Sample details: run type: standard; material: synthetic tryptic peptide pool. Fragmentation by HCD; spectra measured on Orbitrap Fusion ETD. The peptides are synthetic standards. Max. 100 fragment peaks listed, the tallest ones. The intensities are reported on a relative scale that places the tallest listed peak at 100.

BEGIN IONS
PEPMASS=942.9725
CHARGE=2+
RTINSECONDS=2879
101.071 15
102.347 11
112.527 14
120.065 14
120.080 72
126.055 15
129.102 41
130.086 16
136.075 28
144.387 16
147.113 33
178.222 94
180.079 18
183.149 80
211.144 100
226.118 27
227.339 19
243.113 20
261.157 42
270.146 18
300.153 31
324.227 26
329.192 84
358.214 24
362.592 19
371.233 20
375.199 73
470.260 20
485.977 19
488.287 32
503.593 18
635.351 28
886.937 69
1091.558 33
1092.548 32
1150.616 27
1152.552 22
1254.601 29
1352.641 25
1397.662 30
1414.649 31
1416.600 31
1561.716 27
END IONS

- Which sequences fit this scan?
  LPLFC(cam)YGGQDVFLNNK, confident

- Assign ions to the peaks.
  101.071 → immonium Q
120.080 → immonium F
129.102 → y(1)-18
130.086 → y(1)-17
136.075 → immonium Y
147.113 → y(1)
183.149 → a(2)
211.144 → b(2)
243.113 → internal-GGQ
261.157 → y(2)
324.227 → b(3)
358.214 → internal-PLF
375.199 → y(3)
488.287 → y(4)
635.351 → y(5)
1091.558 → y(10)
1092.548 → y(10) M+1
1254.601 → y(11)
1397.662 → b(12)
1414.649 → y(12)
1561.716 → y(13)

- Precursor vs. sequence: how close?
  The calculated value is m/z 942.9693, and the resulting error is +3.4 ppm.

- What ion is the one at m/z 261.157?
  m/z 261.157 = y(2); the last 2 residues (NK), charge 1+.